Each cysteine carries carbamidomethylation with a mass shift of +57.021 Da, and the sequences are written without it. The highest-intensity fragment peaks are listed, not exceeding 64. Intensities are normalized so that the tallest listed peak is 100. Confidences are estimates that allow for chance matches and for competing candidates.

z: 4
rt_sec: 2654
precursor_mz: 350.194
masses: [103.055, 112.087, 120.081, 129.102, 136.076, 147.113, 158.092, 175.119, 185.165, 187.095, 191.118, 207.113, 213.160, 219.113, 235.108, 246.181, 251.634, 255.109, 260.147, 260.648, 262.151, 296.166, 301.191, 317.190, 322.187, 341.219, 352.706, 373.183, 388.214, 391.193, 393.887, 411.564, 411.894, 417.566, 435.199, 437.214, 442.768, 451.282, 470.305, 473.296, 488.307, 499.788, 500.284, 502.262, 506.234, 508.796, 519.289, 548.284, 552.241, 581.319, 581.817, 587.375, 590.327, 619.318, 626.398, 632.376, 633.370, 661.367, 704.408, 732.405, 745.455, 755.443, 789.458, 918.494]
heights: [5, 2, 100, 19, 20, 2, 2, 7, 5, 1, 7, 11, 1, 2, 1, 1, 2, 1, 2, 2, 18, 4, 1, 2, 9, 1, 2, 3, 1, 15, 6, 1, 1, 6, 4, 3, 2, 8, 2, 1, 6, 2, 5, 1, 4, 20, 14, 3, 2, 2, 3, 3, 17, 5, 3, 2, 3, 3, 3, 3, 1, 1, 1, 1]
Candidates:
1. FAYDRLIKESR, probability 99%
Elemental formula: C63H100N18O18
Calculated mass: 1396.7463 Da
Backbone bonds with an ion: 10 of 10
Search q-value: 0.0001
Protein match: Collagen alpha-2(VI) chain (COL6A2, P12110)
Organism: Homo sapiens
Observed mass: 1396.747 Da
Order not shown by the fragments: none
What each peak is: 175.119 = y1 | 262.151 = y2 | 391.193 = y3 | 519.289 = y4 | 260.147 = y4^2+ | 632.376 = y5 | 745.455 = y6 | 451.282 = y7^2+ | 301.191 = y7^3+ | 508.796 = y8^2+ | 590.327 = y9^2+ | 393.887 = y9^3+ | 417.566 = y10^3+ | 219.113 = b2 | 158.092 = y1-NH3 | 373.183 = y3-H2O | 187.095 = y3-H2O^2+ | 502.262 = y4-NH3 | 251.634 = y4-NH3^2+ | 442.768 = y7-NH3^2+ | 499.788 = y8-H2O^2+ | 500.284 = y8-NH3^2+ | 581.319 = y9-H2O^2+ | 581.817 = y9-NH3^2+ | 191.118 = a2 | 207.113 = int AY-CO | 235.108 = int AY | 435.199 = int YDR | 506.234 = int AYDR | 548.284 = int YDRL | 112.087 = Imm-R-NH3 | 120.081 = Imm-F | 136.076 = Imm-Y

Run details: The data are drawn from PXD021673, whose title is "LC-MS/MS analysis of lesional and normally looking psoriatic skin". The biological source of the sample is Homo sapiens. Experimental condition: material: healthy skin; clinical group: healthy volunteer. Digest: trypsin. The fragmentation method was HCD, and the measurements were made on Q Exactive.